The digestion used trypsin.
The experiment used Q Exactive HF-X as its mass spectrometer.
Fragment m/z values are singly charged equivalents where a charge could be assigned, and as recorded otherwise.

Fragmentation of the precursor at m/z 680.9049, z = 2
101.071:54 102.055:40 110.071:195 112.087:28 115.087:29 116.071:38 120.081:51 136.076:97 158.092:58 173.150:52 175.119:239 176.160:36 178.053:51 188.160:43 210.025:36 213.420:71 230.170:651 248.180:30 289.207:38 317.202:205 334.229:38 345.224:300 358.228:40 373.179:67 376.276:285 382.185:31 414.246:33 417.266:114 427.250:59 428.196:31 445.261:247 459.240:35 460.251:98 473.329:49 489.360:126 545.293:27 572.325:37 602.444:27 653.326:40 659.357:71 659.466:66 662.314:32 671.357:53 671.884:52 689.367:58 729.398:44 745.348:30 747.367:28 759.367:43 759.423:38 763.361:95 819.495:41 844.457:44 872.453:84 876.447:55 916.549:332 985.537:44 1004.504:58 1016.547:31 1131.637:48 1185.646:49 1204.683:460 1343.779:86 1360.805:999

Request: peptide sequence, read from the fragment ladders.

Precursor record: m/z 680.9049 | charge 2+ | neutral mass 1359.795 Da.

Series: y; read from: C-terminus; start: water plus a proton (19.018):
y1 376.276: +357.258 = K(+229.16)
y2 489.360: +113.084 = L/I
y3 602.444: +113.084 = L/I
y4 659.466: +57.022 = G
y5 819.495: +160.029 = C(+57.02)
y6 916.549: +97.054 = P
Last y ion to whole peptide (MH+): 444.25 = tentatively N + T, or Q + S, after taking off the terminal +229.16, order unknown

Take a proton (1.007) as the start and read the b series from the N-terminus:
b1 317.202: +316.195 = S with the terminal +229.16
b2 445.261: +128.059 = Q
b 759.367: +314.106 = a stretch of undetermined residues
b 872.453: +113.086 = L/I
b 985.537: +113.084 = L/I
Spacing between the final b ion and MH+ minus water: 357.25 = K(+229.16)

The peptide in the match is (+229.16)-SQPC(+57.02)GLLK(+229.16), at 1359.795 Da by calculation. These steps cannot tell L from I.

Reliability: near certain
Assigned peaks: Q immonium = 101.071, cleaved tag = 230.170, a(1)+ = 289.207, b(1)+ = 317.202, y(1)+ = 376.276, a(2)+ = 417.266, b(2)-H2O+ = 427.250, PC(+57.02)GL internal = 428.196, b(2)+ = 445.261, y(2)+ = 489.360, y(3)+ = 602.444, y(4)+ = 659.466, b(5)+ = 759.367, y(5)+ = 819.495, a(6)+ = 844.457, b(6)+ = 872.453, y(6)+ = 916.549, b(7)+ = 985.537, precursor+ = 1360.805